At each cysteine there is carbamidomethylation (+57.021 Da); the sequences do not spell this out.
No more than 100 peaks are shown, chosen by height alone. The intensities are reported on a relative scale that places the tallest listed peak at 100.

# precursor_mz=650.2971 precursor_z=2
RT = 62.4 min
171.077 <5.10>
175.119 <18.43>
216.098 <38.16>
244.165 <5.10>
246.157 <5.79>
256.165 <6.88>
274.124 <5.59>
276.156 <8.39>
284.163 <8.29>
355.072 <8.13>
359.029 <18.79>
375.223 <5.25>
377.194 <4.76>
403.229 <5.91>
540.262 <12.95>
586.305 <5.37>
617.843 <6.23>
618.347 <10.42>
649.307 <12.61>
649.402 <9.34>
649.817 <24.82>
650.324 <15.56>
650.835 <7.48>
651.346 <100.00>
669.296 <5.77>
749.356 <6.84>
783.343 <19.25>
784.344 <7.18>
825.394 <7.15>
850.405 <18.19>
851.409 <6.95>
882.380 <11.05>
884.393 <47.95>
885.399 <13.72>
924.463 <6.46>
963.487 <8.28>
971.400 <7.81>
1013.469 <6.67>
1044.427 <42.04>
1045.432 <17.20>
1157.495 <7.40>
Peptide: AALCTNEYMAR
How sure: high, 99%
Modifications: only the fixed ones | Formula: C53H86N16O18S2 | Monoisotopic mass: 1298.5747 Da | Error: +3.8 ppm | Backbone bonds with an ion: 9 of 10 | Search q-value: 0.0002 | From protein: Ribose 5-phosphate isomerase B (rpiB, O67211) | Taxon: Aquifex aeolicus | Observed mass: 1298.580 Da | Order not fixed by the main ion series: none
Fragment assignments: y1 175.12 | y2 246.16 | y3 377.19 | y4 540.26 | y5 669.30 | y6 783.34 | y7 884.39 | y8 1044.43 | y9 1157.50 | b3 256.17 | internal TN 216.10 | internal LC 274.12 | y6 isotope 784.34 | y7 isotope 885.40 | y8 isotope 1045.43

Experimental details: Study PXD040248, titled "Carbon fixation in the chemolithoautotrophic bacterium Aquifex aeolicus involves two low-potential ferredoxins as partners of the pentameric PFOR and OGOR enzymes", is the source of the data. Organism(s): Aquifex aeolicus. Conditions of this sample: strain: VF5; material: cells; medium: SME mineral medium with H2/CO2 and thiosulfate; time: late exponential phase; extract: soluble fraction. Digestion: trypsin. MS/MS on Q Exactive, fragmentation by HCD.